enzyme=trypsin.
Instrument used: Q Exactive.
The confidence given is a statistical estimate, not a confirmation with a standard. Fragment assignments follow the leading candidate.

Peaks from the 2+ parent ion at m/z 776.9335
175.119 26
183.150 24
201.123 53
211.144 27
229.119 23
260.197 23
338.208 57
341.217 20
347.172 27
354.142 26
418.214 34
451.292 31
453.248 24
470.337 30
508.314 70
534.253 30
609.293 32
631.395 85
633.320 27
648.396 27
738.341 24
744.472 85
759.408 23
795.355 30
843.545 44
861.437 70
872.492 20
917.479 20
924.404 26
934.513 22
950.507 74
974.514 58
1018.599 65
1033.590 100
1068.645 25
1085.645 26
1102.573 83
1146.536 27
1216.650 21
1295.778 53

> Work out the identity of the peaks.
534.253 = y5, 633.320 = y6, 861.437 = y8, 974.514 = y9, 1102.573 = y11, 338.208 = b3, 451.292 = b4, 508.314 = b5

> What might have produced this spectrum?
1) (pyro)-QLILGAIDLVDANSK: 99%